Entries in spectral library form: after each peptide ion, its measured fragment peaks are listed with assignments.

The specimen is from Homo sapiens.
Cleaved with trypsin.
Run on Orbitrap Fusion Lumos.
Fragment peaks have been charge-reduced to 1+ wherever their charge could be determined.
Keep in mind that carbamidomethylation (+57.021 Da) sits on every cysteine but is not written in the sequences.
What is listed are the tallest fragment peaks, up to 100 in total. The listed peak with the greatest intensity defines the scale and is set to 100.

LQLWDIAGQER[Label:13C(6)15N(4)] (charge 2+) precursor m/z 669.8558
110.0714	2	?
111.8290	1	?
112.0871	1	?
115.0370	2	?
117.7736	1	?
120.0808	11	?
123.0918	5	?
125.1075	2	?
129.1023	6	?
129.5373	1	?
130.0651	4	?
131.0817	4	?
131.1179	10	?
136.0759	5	?
136.5407	1	?
137.1169	4	?
141.5811	2	?
143.1182	3	?
147.1129	3	?
157.1335	2	?
159.0765	2	?
159.0923	3	imm(W)
169.1338	3	?
171.1129	3	?
178.2535	5	?
185.1274	4	y1
198.9226	2	?
201.1231	2	?
214.1548	5	a2
225.1238	8	b2-NH3
237.6766	2	?
242.1502	62	b2
249.1238	3	?
254.6543	2	?
276.1698	2	?
300.1712	3	LW internal
327.2393	2	a3
347.5656	2	?
355.2349	9	b3
361.0262	4	?
388.4121	2	?
415.1983	6	LWD internal
451.2346	2	?
499.2512	11	y4
570.2885	28	y5
604.3121	5	y10-H2O(2+)
612.3065	3	?
648.3419	2	?
656.3394	3	b5
683.3731	18	y6
712.3978	4	?
727.0235	2	?
798.3994	42	y7
800.4623	2	?
835.4136	3	?
854.3857	3	?
983.4841	3	?
984.4799	75	y8
1063.4979	6	?
1097.5629	100	y9
1208.5997	6	y10-NH3
1211.3109	2	?
1225.6254	3	y10
Reliability: 99%

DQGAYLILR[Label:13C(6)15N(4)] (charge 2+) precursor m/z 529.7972
110.0714	2	?
120.0809	6	?
129.1023	6	?
133.0609	16	?
136.0758	7	imm(Y)
137.1166	3	?
143.1180	2	?
147.1130	1	?
155.1272	1	?
157.0971	1	?
159.0917	4	?
171.1496	1	?
175.1189	3	?
183.1495	2	?
185.1272	6	y1
187.1444	2	?
199.0712	2	?
199.1810	2	?
201.1237	4	?
202.0824	2	?
209.0558	2	?
211.1444	3	?
225.0983	2	?
226.0826	5	b2-H2O
227.0663	7	b2-NH3
229.1183	1	?
235.1069	1	AY internal
235.1187	1	?
244.0930	13	b2
277.1561	2	YL internal
283.1038	2	b3-H2O
284.0878	2	b3-NH3
294.1808	1	?
298.2112	5	y2
301.1144	10	b3
323.6878	1	?
327.1311	1	?
340.2200	1	?
355.1248	2	b4-NH3
365.1849	1	?
372.1525	2	b4
373.6437	1	?
389.6402	2	?
411.2962	8	y3
416.1969	3	?
419.2000	2	?
430.6729	2	?
441.2127	4	?
451.1993	2	?
458.2401	3	?
462.6712	12	?
473.2140	3	?
476.7137	6	?
498.7269	22	?
508.7134	9	?
521.7210	15	?
524.3803	11	y4
545.3417	15	?
557.3072	3	?
617.3472	1	?
645.3293	2	?
646.3693	5	?
656.3749	4	?
672.7726	2	?
687.4443	31	y5
692.3283	2	?
720.3742	2	?
721.8106	2	?
731.3164	2	?
745.3618	1	?
750.3192	1	?
758.4819	14	y6
767.3532	2	?
785.4299	4	?
815.5028	100	y7
816.3148	2	?
818.0965	1	?
829.4576	1	?
831.3633	1	?
831.4623	1	?
832.4520	1	?
833.4649	3	?
923.6285	1	?
924.3337	2	?
925.4315	1	?
926.5376	3	y8-NH3
929.4160	2	?
930.4162	6	?
934.4083	2	?
942.3622	4	?
947.4138	3	?
978.4318	14	?
1023.5510	8	?
1040.5844	8	?
1360.5612	7	?
1459.6312	16	?
Reliability: 99%